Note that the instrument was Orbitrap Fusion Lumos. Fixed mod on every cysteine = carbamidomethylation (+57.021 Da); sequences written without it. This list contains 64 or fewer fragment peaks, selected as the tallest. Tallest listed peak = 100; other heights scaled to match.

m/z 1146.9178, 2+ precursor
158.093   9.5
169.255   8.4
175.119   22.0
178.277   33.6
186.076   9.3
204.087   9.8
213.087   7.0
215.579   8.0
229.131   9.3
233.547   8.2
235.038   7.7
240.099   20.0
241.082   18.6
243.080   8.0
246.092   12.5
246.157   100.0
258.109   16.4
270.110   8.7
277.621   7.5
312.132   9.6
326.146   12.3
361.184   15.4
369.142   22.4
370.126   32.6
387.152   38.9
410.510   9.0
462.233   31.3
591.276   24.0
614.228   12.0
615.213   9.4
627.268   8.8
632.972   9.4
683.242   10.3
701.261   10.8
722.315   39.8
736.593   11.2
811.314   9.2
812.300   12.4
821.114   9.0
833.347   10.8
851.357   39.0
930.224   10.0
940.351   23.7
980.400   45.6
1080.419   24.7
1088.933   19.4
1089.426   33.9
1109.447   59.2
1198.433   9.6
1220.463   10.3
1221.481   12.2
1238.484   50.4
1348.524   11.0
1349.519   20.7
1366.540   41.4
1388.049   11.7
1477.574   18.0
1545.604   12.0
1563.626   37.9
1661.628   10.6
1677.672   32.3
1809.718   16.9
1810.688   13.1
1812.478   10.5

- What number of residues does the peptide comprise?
  The peptide has 18 residues.

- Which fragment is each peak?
  y1 +R: 175.119
y2 +A: 246.157
y3 +D: 361.184
y4 +T: 462.233
y5 +E: 591.276
y6 +M: 722.315
y7 +E: 851.357
y8 +E: 980.400
y9 +E: 1109.447
y10 +E: 1238.484
y11 +Q: 1366.540
b2 +QE: 258.109
b3 +E: 387.152
y1-NH3: 158.093
y2-NH3: 229.131
y7-H2O: 833.347
y11-H2O: 1348.524
y11-NH3: 1349.519
y12-NH3: 1477.574
y13-H3PO4: 1563.626
y14-H3PO4: 1677.672
b2-H2O: 240.099
b2-NH3: 241.082
b3-H2O: 369.142
b3-NH3: 370.126
b5-H2O: 614.228
b5-NH3: 615.213
b6-H3PO4: 701.261
int. MN: 246.092

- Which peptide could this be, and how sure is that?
  #1 QEEMNS[+79.9663]QQEEEEMETDAR [near certain]